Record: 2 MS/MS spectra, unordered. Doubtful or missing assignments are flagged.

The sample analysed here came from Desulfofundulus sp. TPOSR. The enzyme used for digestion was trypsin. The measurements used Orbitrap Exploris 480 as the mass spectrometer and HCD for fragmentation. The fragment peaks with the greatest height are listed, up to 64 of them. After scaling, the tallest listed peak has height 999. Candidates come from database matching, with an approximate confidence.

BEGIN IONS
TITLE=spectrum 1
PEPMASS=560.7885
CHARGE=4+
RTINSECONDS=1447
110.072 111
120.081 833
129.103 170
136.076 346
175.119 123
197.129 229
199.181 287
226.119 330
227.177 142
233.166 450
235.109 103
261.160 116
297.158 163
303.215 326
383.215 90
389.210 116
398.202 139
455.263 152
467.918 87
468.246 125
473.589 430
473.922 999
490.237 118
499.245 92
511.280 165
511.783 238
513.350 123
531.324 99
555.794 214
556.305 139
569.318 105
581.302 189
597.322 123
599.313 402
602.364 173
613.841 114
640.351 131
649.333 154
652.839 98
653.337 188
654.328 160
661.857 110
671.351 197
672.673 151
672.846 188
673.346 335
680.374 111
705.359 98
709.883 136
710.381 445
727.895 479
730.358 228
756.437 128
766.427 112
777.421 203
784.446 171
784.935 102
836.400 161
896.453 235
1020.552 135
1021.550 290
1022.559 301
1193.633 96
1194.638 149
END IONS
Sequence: (pyro)-ELAERVTDFSSFVHAHREK
Est. probability: 0.80
Next best: none close
Explained peaks:
y4	569.32
y5	640.35
y6	777.42
y6 2+	389.21
y9 2+	555.79
y10 2+	599.31
y11 2+	672.85
y12 2+	730.36
y17 3+	672.67
y18 3+	710.38
b5	581.30
b6	680.37
b8	896.45
b15 2+	836.40
y1-H2O	129.10
a2	197.13
imm(H)	110.07
imm(F)	120.08

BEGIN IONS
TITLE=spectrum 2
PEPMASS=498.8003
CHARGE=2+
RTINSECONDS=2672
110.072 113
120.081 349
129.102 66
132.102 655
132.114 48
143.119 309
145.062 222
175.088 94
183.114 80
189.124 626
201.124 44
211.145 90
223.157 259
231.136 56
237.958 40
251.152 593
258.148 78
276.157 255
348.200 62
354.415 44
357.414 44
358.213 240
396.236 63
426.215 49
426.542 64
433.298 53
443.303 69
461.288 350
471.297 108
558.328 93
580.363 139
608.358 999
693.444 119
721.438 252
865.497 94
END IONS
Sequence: HLPLFLSGL
Est. probability: 0.99
Next best: none close
Explained peaks:
y1	132.10
y2	189.12
y3	276.16
b2	251.15
b4	461.29
b5	608.36
b6	721.44
b8	865.50
y3-H2O	258.15
a2	223.16
a5	580.36
a6	693.44
internal SG	145.06
internal LS-H2O	183.11
internal LS	201.12
internal LP	211.15
internal PLF	358.21
internal LPLF	471.30
internal PLFLS	558.33
imm(H)	110.07
imm(F)	120.08